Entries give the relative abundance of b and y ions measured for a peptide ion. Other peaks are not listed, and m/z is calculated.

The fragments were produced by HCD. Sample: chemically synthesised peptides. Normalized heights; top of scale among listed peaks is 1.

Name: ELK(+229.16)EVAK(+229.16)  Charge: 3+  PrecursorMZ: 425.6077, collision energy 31
<pre>
447.313  1.00 y2
376.276  0.31 y1
516.845  0.25 y5++
546.381  0.16 y3
600.392  0.13 b3
729.434  0.11 b4
675.424  0.07 y4
243.134  0.03 b2
224.160  0.02 y2++
300.700  0.02 b3++
573.387  0.01 y6++
</pre>

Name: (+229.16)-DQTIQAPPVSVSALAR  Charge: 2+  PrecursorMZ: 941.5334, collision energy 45
<pre>
345.197  1.00 b1
574.303  0.91 b3
473.256  0.69 b2
175.119  0.53 y1
815.446  0.46 b5
687.387  0.38 b4
886.483  0.28 b6
996.584  0.28 y10
246.156  0.09 y2
430.277  0.09 y4
517.309  0.09 y5
703.410  0.09 y7
1067.621  0.09 y11
899.531  0.08 y9
359.240  0.07 y3
616.378  0.06 y6
1195.679  0.06 y12
1308.763  0.04 y13
705.409  0.03 y14++
802.478  0.02 y8
1179.657  0.02 b9
1409.811  0.02 y14
1537.870  0.02 y15
450.269  0.01 y9++
</pre>

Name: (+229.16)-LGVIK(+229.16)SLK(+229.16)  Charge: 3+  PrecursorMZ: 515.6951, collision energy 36
<pre>
601.915  1.00 y7++
343.254  0.39 b1
376.276  0.34 y1
576.392  0.33 y3
499.344  0.26 b3
523.871  0.21 y5++
585.405  0.19 b7++
528.863  0.18 b6++
467.328  0.17 y4++
485.347  0.16 b5++
400.276  0.15 b2
612.428  0.14 b4
489.360  0.12 y2
573.405  0.12 y6++
933.650  0.08 y4
</pre>

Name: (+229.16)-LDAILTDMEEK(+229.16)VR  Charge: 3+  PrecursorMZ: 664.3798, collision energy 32
<pre>
510.789  1.00 y6++
971.561  0.47 b7
642.402  0.37 b4
458.281  0.35 b2
175.119  0.29 y1
380.748  0.19 y4++
529.318  0.18 b3
316.226  0.17 y3++
755.486  0.16 b5
343.254  0.14 b1
767.429  0.11 y11++
909.010  0.10 b12++
675.368  0.05 y9++
824.943  0.05 y12++
889.530  0.05 y5
274.187  0.04 y2
568.303  0.04 y7++
631.445  0.04 y3
760.488  0.04 y4
856.534  0.04 b6
1020.571  0.04 y6
1135.598  0.04 y7
1231.644  0.04 b9
1236.646  0.04 y8
445.269  0.02 y5++
618.826  0.02 y8++
731.910  0.02 y10++
859.476  0.02 b11++
1349.730  0.02 y9
</pre>

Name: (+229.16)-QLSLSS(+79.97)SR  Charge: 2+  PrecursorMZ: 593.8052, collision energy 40
<pre>
558.345  1.00 b3
358.229  0.90 b1
175.119  0.78 y1
262.151  0.58 y2
671.429  0.58 b4
471.313  0.47 b2
758.461  0.08 b5
</pre>

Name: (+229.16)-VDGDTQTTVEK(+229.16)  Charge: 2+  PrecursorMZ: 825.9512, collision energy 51
<pre>
616.314  1.00 b4
444.266  0.84 b2
329.239  0.47 b1
376.276  0.39 y1
505.318  0.17 y2
501.287  0.15 b3
717.362  0.14 b5
845.420  0.14 b6
604.387  0.06 y3
705.434  0.02 y4
946.468  0.02 b7
</pre>

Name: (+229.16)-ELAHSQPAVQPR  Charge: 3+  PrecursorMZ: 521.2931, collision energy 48
<pre>
543.334  1.00 b3
472.297  0.75 b2
359.213  0.50 b1
667.389  0.38 y6
272.172  0.16 y2
570.336  0.14 y5
175.119  0.13 y1
340.700  0.11 b4++
499.299  0.11 y4
384.216  0.09 b5++
400.230  0.06 y3
680.393  0.05 b4
882.479  0.04 y8
448.245  0.03 b6++
334.198  0.02 y6++
795.447  0.02 y7
</pre>